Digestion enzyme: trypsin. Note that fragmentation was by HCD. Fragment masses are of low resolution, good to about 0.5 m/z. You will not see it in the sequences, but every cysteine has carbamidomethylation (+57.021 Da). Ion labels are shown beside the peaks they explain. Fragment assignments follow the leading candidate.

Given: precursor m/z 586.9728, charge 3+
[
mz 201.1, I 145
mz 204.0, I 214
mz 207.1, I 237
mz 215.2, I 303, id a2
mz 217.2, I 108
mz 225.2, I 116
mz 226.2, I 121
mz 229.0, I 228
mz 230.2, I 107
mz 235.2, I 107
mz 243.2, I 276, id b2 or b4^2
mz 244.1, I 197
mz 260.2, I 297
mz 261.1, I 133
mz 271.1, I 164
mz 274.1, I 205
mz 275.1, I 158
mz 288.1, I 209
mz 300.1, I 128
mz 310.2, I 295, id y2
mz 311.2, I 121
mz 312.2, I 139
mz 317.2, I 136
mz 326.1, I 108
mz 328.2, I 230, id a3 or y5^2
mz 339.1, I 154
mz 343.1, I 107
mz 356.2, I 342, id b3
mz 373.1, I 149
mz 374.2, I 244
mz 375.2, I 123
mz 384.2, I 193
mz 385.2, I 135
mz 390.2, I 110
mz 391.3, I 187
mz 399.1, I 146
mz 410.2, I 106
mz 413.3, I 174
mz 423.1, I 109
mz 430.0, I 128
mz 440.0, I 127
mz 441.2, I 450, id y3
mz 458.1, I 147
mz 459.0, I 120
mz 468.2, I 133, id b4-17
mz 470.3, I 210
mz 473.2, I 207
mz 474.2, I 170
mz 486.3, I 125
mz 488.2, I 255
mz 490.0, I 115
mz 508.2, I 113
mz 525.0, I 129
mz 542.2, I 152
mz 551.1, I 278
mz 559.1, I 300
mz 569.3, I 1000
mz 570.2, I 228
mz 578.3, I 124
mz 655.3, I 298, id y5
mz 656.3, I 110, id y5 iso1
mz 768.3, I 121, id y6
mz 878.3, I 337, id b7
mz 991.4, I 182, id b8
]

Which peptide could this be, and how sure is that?
NKLEDYDILTLMKY [0.99]

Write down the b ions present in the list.
b3, b7 and b8.

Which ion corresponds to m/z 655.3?
The peak at m/z 655.3 belongs to y5, i.e. the last 5 residues (TLMKY), charge 1+.

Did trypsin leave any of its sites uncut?
Missed cleavage count: 2; located after K2 and K13.

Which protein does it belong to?
Adenine phosphoribosyltransferase (apt, O34443), residues 157 to 170.